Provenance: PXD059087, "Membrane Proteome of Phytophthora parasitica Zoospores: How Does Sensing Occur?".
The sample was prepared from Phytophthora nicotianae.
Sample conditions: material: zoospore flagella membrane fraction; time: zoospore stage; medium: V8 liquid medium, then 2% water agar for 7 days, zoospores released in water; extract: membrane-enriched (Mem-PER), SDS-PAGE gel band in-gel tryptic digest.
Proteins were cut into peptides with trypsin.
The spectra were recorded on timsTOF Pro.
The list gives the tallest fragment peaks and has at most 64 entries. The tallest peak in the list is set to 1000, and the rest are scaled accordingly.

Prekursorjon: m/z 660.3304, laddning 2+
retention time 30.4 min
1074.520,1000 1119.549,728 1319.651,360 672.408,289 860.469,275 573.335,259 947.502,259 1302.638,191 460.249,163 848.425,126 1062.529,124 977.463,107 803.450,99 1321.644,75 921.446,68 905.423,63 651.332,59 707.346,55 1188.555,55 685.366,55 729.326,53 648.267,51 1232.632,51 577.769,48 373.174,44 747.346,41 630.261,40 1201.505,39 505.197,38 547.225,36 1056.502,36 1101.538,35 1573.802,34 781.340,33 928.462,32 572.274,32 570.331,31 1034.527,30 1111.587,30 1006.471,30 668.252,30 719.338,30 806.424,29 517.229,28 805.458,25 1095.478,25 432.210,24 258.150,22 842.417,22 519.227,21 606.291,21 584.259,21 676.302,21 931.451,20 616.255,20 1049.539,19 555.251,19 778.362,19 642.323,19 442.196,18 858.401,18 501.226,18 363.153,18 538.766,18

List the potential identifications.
{"SLGDSGMVLGLDR": "90%"}

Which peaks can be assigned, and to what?
- 460.249: y4
- 573.335: y5
- 672.408: y6
- 803.450: y7
- 860.469: y8
- 947.502: y9
- 1062.529: y10
- 1119.549: y11
- 1232.632: y12
- 258.150: b3
- 373.174: b4
- 517.229: b6
- 648.267: b7
- 747.346: b8
- 1101.538: y11-H2O
- 442.196: b5-H2O
- 630.261: b7-H2O
- 729.326: b8-H2O
- 842.417: b9-H2O
- 719.338: a8
- 651.332: precursor-H2O++
Likely interfering peptide: MNPEYDYLFK, charge 2, m/z 660.30; its peaks: y4 570.331, y6 848.425, y7 977.463, y8 1074.520, y9 1188.555